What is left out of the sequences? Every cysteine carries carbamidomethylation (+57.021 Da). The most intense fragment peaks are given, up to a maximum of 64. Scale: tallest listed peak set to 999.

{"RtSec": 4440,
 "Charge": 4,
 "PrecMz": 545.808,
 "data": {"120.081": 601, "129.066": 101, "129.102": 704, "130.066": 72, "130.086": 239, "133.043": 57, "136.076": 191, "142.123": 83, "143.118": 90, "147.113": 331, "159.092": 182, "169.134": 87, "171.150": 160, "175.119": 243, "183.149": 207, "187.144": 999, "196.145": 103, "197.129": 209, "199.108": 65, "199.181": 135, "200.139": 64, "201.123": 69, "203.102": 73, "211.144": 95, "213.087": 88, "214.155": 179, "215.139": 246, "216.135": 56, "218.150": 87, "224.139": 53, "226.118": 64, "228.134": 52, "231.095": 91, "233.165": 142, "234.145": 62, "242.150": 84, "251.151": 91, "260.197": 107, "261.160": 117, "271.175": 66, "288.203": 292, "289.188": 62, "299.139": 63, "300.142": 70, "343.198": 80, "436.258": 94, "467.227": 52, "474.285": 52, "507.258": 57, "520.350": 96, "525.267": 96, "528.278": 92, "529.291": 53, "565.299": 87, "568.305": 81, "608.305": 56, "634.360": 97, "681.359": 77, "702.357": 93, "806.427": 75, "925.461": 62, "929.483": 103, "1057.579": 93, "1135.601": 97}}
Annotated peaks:
120.08	imm F
129.10	y1-H2O+
130.09	y1-NH3+
147.11	y1+
183.15	internal-PI-CO
187.14	a2+
197.13	b2-H2O+
200.14	y2-H2O+
201.12	y2-NH3+
211.14	internal-PI
214.16	internal-LQ-CO
215.14	b2+
218.15	y2+
228.13	internal-NL
242.15	internal-LQ
251.15	internal-LH
271.18	y3-H2O+
289.19	y3+
343.20	b3+
436.26	y4+
529.29	y9++
565.30	y5+
634.36	y11++
702.36	y6+
806.43	y14++
929.48	y8+
1057.58	y9+
ID: TLQIITENPIKNLHEFAAK
Confidence: 0.99
Alternative assignments: none close
Mods: none
Intensity explained: 58%
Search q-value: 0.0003
Stretches of unproven order: T1-L2, T6-N8, P9-I10, N12-L13

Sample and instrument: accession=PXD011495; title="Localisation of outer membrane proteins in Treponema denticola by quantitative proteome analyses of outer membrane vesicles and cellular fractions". The sample is from Treponema denticola ATCC 35405. Recorded for this sample: strain: ATCC 35405. The protease here was trypsin. Instrument used: Q Exactive. Fragmentation used: HCD.